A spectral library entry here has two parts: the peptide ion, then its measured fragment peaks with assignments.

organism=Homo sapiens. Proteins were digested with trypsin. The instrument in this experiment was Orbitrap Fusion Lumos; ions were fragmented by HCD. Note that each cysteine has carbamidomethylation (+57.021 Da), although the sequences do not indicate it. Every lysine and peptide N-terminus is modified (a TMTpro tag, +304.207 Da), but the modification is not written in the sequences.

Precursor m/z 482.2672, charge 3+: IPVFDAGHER
120.081 / 28 [F immonium], 149.331 / 29, 149.548 / 999, 178.409 / 61, 418.298 / 95 [b1], 498.242 / 10 [y4],
569.279 / 29 [y5], 614.420 / 22 [b3], 684.305 / 22 [y6], 831.374 / 21 [y7]
P(correct): 99%

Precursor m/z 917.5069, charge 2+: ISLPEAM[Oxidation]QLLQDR
175.119 / 116 [y1], 178.408 / 634, 185.092 / 27, 230.170 / 38, 242.113 / 23, 305.214 / 65 [cleaved tag],
390.304 / 78 [a1], 404.283 / 33, 418.299 / 162 [b1], 458.278 / 27, 505.331 / 128 [b2], 590.420 / 58 [a3],
600.404 / 40 [b3-18], 618.415 / 141 [b3], 842.982 / 99, 844.510 / 42 [b5], 850.470 / 23, 885.508 / 999 [parent-64^2],
909.997 / 29, 915.548 / 29 [b6], 926.506 / 63 [y8-64], 1151.591 / 25, 1152.599 / 253 [y10-64], 1216.597 / 81 [y10],
1265.684 / 41 [y11-64], 1352.715 / 190 [y12-64], 1416.714 / 57 [y12], 1540.844 / 40, 1595.885 / 24, 1607.872 / 37,
1608.872 / 133, 1609.870 / 181, 1612.883 / 94, 1613.884 / 131, 1614.889 / 201, 1672.872 / 45,
1673.867 / 56, 1676.878 / 30, 1677.884 / 43, 1678.886 / 70
P(correct): 99%

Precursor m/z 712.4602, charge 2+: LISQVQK
178.409 / 460, 230.170 / 278, 232.177 / 64, 233.180 / 82, 305.214 / 269 [cleaved tag], 323.225 / 174,
388.288 / 79, 390.304 / 197 [a1], 418.299 / 793 [b1], 451.320 / 447 [y1], 531.383 / 491 [b2], 562.353 / 91 [y2-17],
579.379 / 436 [y2], 618.415 / 228 [b3], 678.447 / 337 [y3], 703.456 / 75 [parent-18^2], 703.948 / 111 [parent-17^2], 718.479 / 71 [a4],
728.463 / 95 [b4-18], 746.474 / 418 [b4], 806.507 / 137 [y4], 817.548 / 69 [a5], 845.543 / 460 [b5], 893.538 / 554 [y5],
973.601 / 285 [b6], 991.612 / 61, 1006.622 / 422 [y6], 1119.706 / 131, 1194.750 / 169, 1250.777 / 66,
1251.775 / 79, 1261.787 / 130, 1262.672 / 73, 1262.780 / 451, 1263.673 / 101, 1263.778 / 722,
1266.789 / 398, 1267.792 / 586, 1268.690 / 125, 1268.797 / 999
P(correct): 99%

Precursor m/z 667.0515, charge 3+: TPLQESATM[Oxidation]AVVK
178.402 / 15, 178.403 / 12, 178.408 / 999, 199.911 / 13, 230.170 / 12, 242.114 / 14,
258.108 / 15, 305.214 / 18 [cleaved tag], 323.225 / 11, 372.733 / 32, 388.253 / 10, 406.262 / 64 [b1],
437.254 / 35, 451.320 / 96 [y1], 471.764 / 21, 480.771 / 13, 487.320 / 21, 507.284 / 26,
550.389 / 136 [y2], 557.807 / 27, 558.308 / 48, 558.357 / 34, 560.361 / 35, 567.314 / 13,
585.330 / 19, 609.326 / 11, 616.399 / 71 [b3], 649.457 / 44 [y3], 720.494 / 36 [y4], 744.458 / 41 [b4],
803.531 / 16 [y5-64], 867.525 / 15 [y5], 873.501 / 32 [b5], 929.291 / 13, 929.353 / 16, 960.530 / 12 [b6],
976.558 / 10, 1031.571 / 29 [b7], 1181.943 / 12, 1821.522 / 36
P(correct): 99%

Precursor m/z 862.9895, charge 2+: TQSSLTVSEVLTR
175.119 / 125 [y1], 178.404 / 191, 178.410 / 999, 230.170 / 123, 259.140 / 54 [y2-17], 389.250 / 57 [y3],
406.263 / 174 [b1], 452.757 / 79 [y8^2], 461.763 / 68, 488.319 / 161 [y4], 502.291 / 98, 534.321 / 85 [b2],
621.353 / 70 [b3], 704.393 / 77 [y6], 803.461 / 77 [y7], 821.469 / 88 [b5], 840.976 / 150, 853.984 / 278 [parent-18^2],
904.509 / 125 [y8], 922.515 / 103 [b6], 1017.594 / 62 [y9], 1021.586 / 62 [b7], 1104.625 / 108 [y10], 1191.655 / 172 [y11],
1237.661 / 109 [b9], 1302.692 / 66 [y12-17], 1319.716 / 233 [y12], 1336.729 / 91 [b10], 1420.763 / 127, 1492.800 / 82,
1495.807 / 154, 1546.812 / 125, 1550.833 / 99, 1552.831 / 110, 1562.835 / 147, 1563.834 / 718,
1564.834 / 852, 1567.844 / 480, 1568.849 / 613, 1569.852 / 799
P(correct): 99%